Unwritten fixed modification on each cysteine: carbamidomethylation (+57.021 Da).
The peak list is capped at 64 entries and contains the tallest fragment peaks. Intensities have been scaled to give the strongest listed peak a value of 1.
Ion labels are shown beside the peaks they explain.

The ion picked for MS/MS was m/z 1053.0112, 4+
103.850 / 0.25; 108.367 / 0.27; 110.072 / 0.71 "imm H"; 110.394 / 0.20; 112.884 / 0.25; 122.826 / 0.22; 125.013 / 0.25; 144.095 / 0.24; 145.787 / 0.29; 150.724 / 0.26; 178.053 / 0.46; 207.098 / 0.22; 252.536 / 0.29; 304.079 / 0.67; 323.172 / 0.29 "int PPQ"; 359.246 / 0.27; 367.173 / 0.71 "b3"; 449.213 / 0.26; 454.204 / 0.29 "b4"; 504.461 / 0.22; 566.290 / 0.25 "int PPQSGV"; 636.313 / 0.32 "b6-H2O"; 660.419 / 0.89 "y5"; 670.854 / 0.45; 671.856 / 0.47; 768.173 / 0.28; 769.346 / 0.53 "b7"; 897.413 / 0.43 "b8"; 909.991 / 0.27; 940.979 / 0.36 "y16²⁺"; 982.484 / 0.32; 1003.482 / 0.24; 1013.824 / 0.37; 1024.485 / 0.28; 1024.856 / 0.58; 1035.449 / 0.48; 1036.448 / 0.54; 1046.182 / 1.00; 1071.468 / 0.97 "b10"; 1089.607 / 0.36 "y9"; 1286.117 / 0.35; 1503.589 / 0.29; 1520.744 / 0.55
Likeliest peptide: TQHSSLDQSSPPQSGVSTSYNHPVLGM(+15.99)YDAKDDFPLRK picked at isotope +3 (45%); alternatively TQHSSLDQSSPPQSGVSTSYN(+0.98)HPVLGM(+15.99)YDAKDDFPLRK picked at isotope +2 (15%)
The extra dalton could be deamidation or an isotope peak.
Precursor neutral mass: 4208.016 Da (M+3 peak)

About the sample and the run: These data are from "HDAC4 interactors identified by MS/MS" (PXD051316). Origin (species): Homo sapiens. Experimental condition: strain: SK-LMS-1; material: cell lysate; genotype: HDAC4-GFP expression; treatment: HDAC4-GFP pull-down (GFP-Trap beads); extract: immunoprecipitate, in-gel trypsin digest; method: nano LC-MS/MS, Top20 data-dependent acquisition. Digestion of the proteins employed trypsin. Method used for fragmentation: HCD.